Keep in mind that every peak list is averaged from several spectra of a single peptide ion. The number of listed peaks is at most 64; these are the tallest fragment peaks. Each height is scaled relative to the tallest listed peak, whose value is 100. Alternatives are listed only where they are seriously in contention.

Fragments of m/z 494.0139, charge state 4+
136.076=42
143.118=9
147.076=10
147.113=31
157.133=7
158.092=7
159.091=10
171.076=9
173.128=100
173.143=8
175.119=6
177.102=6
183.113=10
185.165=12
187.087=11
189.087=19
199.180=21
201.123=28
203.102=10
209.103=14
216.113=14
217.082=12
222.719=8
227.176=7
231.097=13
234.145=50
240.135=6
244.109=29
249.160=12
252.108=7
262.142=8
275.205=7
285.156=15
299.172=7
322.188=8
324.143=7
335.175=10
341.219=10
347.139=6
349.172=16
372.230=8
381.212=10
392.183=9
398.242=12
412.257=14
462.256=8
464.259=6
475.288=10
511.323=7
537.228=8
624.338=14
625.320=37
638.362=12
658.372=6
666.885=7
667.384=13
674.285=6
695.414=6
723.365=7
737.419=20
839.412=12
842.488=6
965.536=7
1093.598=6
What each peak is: a2 = 173.13, imm Y = 136.08, y1 = 147.11, b2 = 201.12, y6 = 737.42, y5 = 624.34, b2-H2O = 183.11, y8 = 965.54, y2 = 275.21, int(LNHV) = 464.26, y9 = 1093.60
Possible identities:
* LSSELNHVQEVLEGYKK: fairly high, 90%
Elemental formula: C87H141N23O29 | Matched intensity: 31% | Residues the ladder does not order: L1-S2, S3-V8, E10-V11, E13-Y15

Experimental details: Organism(s): Escherichia coli. Fragmentation method: HCD.